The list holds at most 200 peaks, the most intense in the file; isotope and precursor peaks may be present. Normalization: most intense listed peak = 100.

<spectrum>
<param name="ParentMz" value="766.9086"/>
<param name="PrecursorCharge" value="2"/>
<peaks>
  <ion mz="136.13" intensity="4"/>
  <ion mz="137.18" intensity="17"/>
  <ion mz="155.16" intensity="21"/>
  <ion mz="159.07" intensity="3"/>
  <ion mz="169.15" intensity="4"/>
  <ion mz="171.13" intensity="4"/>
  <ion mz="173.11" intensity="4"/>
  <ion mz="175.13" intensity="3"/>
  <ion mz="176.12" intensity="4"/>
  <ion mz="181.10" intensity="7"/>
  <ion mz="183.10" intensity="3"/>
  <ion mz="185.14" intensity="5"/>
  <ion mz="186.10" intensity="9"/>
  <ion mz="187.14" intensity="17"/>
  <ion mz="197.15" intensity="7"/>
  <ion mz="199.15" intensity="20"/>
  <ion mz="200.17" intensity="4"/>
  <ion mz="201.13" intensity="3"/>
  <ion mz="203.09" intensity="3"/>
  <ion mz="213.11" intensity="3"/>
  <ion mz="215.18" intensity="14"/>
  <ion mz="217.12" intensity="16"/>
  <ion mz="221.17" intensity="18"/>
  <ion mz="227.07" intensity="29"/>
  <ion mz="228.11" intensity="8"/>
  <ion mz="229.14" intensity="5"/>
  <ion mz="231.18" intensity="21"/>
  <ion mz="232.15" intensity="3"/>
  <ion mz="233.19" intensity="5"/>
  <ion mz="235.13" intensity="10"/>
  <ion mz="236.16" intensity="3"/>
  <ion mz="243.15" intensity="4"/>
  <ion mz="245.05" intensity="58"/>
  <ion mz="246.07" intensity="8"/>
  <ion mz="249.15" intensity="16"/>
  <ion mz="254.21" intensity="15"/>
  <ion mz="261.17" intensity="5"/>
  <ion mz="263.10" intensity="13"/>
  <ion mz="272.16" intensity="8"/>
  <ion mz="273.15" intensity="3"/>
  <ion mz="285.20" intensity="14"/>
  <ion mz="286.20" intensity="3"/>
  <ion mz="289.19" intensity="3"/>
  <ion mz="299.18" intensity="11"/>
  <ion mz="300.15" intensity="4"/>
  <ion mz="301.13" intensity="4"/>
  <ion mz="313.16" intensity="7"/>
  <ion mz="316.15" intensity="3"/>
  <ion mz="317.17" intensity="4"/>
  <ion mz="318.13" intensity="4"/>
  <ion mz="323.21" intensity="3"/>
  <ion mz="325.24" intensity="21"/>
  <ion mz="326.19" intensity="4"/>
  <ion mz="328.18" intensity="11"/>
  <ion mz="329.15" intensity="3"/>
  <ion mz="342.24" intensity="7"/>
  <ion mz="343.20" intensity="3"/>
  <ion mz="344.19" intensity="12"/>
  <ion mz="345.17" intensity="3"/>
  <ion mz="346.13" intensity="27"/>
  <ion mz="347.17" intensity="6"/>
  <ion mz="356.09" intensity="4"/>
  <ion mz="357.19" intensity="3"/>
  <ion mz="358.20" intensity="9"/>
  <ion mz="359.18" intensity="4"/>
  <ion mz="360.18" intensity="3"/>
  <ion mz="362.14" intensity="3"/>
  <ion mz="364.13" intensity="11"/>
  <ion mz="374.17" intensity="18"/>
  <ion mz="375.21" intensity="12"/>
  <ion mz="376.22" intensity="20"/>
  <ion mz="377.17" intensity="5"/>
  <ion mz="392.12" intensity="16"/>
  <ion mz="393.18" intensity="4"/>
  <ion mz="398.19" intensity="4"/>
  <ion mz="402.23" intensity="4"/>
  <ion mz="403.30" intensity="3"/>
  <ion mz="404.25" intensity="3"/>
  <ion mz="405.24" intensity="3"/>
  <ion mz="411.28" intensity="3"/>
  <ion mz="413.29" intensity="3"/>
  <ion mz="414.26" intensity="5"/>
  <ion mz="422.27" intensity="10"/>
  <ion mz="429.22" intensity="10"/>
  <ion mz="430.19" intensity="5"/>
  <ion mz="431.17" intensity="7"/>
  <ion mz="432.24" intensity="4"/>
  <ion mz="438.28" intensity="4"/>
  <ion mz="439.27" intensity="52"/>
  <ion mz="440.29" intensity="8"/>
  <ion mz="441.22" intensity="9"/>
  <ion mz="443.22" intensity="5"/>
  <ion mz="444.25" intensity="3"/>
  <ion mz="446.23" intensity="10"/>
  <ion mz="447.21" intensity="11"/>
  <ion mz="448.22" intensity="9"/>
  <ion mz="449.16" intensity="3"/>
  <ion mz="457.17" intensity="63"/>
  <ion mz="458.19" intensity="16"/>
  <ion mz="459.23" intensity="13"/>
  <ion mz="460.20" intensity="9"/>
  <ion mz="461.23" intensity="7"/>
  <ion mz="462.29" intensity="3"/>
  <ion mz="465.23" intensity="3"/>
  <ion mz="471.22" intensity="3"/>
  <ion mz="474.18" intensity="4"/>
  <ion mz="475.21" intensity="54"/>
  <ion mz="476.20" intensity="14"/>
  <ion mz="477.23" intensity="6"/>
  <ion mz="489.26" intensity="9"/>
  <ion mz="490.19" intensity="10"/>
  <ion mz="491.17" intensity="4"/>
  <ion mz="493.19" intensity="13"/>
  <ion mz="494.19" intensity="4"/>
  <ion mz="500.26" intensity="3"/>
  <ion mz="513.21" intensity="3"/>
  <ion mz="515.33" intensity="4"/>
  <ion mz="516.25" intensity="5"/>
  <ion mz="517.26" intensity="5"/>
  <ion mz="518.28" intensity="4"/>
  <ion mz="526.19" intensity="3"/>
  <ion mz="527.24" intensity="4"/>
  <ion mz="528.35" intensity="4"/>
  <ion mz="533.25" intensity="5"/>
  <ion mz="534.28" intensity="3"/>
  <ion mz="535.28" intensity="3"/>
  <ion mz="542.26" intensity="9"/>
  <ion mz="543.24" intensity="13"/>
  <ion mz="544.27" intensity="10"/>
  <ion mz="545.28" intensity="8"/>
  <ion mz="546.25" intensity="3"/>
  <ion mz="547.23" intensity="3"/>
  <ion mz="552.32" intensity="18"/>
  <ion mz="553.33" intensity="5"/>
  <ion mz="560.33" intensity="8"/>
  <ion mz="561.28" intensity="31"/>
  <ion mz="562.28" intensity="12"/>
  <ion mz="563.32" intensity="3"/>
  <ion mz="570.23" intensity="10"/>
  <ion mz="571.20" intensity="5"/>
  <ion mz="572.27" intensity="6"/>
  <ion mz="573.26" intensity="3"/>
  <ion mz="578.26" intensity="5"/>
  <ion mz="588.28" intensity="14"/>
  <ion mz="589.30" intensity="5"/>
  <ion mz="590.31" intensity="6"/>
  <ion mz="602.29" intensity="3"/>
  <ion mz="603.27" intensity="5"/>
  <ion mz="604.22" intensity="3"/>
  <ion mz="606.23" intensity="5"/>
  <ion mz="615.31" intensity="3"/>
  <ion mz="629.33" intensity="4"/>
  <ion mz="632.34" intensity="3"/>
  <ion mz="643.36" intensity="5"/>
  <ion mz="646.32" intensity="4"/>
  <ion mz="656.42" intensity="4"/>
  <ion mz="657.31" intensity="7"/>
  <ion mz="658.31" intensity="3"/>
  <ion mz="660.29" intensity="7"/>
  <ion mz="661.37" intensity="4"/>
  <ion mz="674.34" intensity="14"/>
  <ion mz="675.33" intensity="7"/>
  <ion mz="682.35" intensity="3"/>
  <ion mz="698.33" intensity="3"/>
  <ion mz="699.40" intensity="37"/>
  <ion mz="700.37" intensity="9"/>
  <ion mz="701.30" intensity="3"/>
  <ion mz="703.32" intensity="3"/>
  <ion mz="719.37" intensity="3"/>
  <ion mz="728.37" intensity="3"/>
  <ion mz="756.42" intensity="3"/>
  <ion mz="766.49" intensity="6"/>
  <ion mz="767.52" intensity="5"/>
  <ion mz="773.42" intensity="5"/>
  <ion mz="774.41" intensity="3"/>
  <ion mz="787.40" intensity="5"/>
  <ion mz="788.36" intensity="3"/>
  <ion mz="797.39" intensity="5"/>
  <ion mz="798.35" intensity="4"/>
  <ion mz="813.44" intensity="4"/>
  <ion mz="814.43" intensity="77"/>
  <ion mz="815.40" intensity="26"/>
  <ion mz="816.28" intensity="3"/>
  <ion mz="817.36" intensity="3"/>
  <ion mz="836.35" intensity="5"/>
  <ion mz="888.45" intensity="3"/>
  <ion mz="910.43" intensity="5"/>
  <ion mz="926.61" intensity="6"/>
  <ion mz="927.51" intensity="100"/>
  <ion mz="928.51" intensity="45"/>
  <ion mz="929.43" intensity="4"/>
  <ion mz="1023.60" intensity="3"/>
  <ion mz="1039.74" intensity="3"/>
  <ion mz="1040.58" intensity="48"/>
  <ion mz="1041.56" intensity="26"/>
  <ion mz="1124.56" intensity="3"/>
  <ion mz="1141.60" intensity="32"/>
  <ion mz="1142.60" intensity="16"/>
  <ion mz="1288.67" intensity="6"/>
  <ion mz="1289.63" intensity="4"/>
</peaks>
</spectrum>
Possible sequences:
* EDFTLLDFINAVK[Label:13C(6)15N(2)], probability 99%
Matched intensity: 46%
Source protein: Ubiquitin-like modifier-activating enzyme 6 (UBA6, A0AVT1)
Protein positions: 964-976
Neutral mass: 1531.803 Da
Residues whose order the peaks leave open: E1-D2
Matched peaks: 155.16 is y1; 254.21 is y2; 325.24 is y3; 439.27 is y4; 552.32 is y5; 699.40 is y6; 814.43 is y7; 927.51 is y8; 1040.58 is y9; 1141.60 is y10; 1288.67 is y11; 245.05 is b2; 392.12 is b3; 493.19 is b4; 606.23 is b5; 719.37 is b6; 137.18 is y1-18; 422.27 is y4-17; 682.35 is y6-17; 797.39 is y7-17; 1023.60 is y9-17; 227.07 is b2-18; 374.17 is b3-18; 475.21 is b4-18; 588.28 is b5-18; 217.12 is a2; 364.13 is a3; 578.26 is a5; 393.18 is b3+i; 440.29 is y4+i; 476.20 is b4-18+i; 494.19 is b4+i; 553.33 is y5+i; 589.30 is b5-18+i; 700.37 is y6+i; 815.40 is y7+i; 928.51 is y8+i; 1041.56 is y9+i; 1142.60 is y10+i; 1289.63 is y11+i

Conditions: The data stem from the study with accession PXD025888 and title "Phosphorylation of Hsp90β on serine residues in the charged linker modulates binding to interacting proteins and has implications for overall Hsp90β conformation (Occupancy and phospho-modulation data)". The specimen is from Homo sapiens. The mass spectrometer was Orbitrap Fusion. Expect fragment mass errors of up to 0.5 m/z.